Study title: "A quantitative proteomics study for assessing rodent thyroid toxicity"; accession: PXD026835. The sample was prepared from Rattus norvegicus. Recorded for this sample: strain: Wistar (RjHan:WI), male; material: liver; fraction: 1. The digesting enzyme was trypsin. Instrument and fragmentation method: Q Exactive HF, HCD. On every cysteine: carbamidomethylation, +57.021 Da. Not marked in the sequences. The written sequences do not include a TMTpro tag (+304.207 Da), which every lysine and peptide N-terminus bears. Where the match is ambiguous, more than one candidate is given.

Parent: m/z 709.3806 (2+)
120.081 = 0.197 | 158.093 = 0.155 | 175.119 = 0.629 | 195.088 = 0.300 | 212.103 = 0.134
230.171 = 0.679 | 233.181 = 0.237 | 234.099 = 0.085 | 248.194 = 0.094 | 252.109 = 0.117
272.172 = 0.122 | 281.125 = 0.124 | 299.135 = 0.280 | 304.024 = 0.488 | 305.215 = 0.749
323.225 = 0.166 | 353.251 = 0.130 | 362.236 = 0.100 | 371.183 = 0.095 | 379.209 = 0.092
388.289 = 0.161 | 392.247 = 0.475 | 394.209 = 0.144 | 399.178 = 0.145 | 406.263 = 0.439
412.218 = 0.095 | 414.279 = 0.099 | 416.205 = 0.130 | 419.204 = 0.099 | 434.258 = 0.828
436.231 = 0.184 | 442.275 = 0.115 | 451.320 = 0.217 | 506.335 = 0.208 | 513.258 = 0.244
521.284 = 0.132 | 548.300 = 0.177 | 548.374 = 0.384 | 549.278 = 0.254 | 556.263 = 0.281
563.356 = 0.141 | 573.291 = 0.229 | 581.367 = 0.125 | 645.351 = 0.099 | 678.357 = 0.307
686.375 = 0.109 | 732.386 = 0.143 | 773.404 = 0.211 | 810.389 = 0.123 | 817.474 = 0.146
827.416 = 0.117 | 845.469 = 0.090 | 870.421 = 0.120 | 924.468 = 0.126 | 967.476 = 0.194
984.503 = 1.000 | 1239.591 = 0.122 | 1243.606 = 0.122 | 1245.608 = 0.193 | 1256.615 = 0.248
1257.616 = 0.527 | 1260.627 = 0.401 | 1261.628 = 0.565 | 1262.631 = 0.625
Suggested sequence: EPNSLHGGFR
Match confidence: 0.99
Competing matches: none
Modifications: only the fixed ones; Theoretical neutral mass: 1416.7435 Da; Precursor error: +2.3 ppm; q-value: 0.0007; Protein match: Galactose mutarotase (Galm, Q66HG4); Protein positions: 102-111; Protein's organism: Rattus norvegicus; Stretches of unproven order: P2-N3, G8-F9
Annotation:
immonium F	120.081
y1-NH3	158.093
y1	175.119
int(HGG)	252.109
int(PNS-H2O)	281.125
int(PNS)	299.135
whole tag	305.215
y3	379.209
int(HGGF)	399.178
a1	406.263
int(PNSL)	412.218
y4-NH3	419.204
b1	434.258
y4	436.231
int(PNSLH)	549.278
y5-NH3	556.263
y5	573.291
b3	645.351
y6	686.375
b4	732.386
y7	773.404
a5	817.474
b5	845.469
y8-NH3	870.421
y9-NH3	967.476
y9	984.503